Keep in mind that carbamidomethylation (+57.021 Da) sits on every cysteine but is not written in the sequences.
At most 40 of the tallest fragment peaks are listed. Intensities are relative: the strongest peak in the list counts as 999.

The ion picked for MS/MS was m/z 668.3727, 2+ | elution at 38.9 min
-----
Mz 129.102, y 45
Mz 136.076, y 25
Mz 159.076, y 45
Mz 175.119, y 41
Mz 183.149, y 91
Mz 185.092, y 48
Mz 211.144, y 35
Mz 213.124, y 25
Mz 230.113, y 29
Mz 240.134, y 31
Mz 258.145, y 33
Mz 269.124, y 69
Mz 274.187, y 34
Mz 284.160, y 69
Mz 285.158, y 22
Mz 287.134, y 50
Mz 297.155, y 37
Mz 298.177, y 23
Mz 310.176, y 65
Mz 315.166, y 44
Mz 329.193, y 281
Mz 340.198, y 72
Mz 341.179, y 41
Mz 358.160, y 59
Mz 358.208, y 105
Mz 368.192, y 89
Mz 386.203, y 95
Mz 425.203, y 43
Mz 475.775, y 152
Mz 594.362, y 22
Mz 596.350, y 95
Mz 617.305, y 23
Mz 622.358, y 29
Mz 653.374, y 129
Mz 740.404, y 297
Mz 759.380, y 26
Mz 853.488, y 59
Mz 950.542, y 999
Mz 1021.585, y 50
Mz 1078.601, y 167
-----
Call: TGVGAPISGPGIPGR [99%]
Modifications: none
Formula: C58H98N18O18
Calculated monoisotopic mass: 1334.7306 Da
Precursor error: +0.1 ppm
Cleavages seen: 8 of 14
From protein: Chitinase-3-like protein 1 (CHI3L1, P36222)
Protein positions: 272-286
Order taken from the database: T1-G2, I7-S8, G9-I12, P13-G14
Peak annotations:
159.076	b2+
175.119	y1+
183.149	internal PI-CO
211.144	internal PI
240.134	b3-H2O+
258.145	b3+
285.158	internal GVGA
297.155	b4-H2O+
298.177	internal PIS
315.166	b4+
329.193	y3+
358.208	a5+
368.192	b5-H2O+
386.203	b5+
475.775	y10++
653.374	y7+
853.488	y9+
950.542	y10+
1021.585	y11+
1078.601	y12+

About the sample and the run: Sample: Homo sapiens. Fragment ions were generated by HCD.